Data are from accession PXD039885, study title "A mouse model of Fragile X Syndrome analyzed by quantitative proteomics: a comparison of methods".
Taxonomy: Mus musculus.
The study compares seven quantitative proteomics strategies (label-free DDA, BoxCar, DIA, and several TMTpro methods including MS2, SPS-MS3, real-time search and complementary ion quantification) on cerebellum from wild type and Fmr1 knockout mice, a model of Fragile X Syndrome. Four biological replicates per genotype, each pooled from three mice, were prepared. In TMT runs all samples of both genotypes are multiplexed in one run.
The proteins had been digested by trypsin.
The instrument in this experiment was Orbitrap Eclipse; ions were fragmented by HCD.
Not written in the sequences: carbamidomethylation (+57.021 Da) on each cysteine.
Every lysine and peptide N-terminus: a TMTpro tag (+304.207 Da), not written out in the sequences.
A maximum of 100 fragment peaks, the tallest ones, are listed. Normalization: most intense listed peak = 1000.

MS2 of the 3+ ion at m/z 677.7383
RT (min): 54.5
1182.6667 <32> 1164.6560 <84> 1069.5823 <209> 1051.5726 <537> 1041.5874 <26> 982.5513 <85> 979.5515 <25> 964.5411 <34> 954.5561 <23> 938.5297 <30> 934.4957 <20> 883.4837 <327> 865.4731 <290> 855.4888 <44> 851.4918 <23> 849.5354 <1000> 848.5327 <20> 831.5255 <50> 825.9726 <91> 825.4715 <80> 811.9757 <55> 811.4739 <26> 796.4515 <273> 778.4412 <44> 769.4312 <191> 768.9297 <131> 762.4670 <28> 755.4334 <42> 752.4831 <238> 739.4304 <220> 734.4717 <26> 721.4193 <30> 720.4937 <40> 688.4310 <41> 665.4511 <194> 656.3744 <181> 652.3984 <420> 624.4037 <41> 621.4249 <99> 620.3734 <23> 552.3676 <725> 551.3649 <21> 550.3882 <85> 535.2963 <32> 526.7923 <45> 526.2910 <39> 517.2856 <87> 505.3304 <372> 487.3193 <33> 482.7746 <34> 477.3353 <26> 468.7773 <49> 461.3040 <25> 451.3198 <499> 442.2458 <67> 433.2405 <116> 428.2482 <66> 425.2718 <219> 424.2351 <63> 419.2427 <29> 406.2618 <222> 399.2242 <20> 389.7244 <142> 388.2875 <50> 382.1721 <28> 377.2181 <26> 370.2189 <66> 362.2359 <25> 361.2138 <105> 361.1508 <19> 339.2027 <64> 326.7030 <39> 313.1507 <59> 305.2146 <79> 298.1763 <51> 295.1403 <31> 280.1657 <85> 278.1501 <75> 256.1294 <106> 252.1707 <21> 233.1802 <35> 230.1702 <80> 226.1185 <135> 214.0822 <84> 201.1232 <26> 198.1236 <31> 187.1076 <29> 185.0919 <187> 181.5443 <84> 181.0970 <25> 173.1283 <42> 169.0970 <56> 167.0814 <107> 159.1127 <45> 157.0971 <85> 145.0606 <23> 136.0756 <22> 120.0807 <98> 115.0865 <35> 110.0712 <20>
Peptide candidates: {"TVFSGSVSIPSITK": "very high"}
Chemical formula: C80[13C]14H157N17[15N]4O27; Cleavages seen: 13 of 13; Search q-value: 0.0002; Stretches of unproven order: none
Assigned peaks:
120.0807	imm(F)
145.0606	int SG
157.0971	int PS-CO
159.1127	int SV-CO
167.0814	int PS-H2O
169.0970	int SV-H2O
173.1283	int SI-CO
185.0919	int PS
187.1076	int SV
201.1232	int SI
280.1657	int SIP-H2O
298.1763	int SIP
305.2146	intact tag
399.2242	int PSIT
406.2618	b1
425.2718	y5^2+
451.3198	y1
477.3353	a2
487.3193	b2-H2O
505.3304	b2
552.3676	y2
624.4037	a3
652.3984	b3
665.4511	y3
721.4193	b4-H2O
734.4717	y4-H2O
739.4304	b4
752.4831	y4
755.4334	y12-NH3^2+
778.4412	b5-H2O
796.4515	b5
831.5255	y5-H2O
849.5354	y5
855.4888	a6
865.4731	b6-H2O
883.4837	b6
954.5561	a7
964.5411	b7-H2O
982.5513	b7
1041.5874	a8
1051.5726	b8-H2O
1069.5823	b8
1164.6560	b9-H2O
1182.6667	b9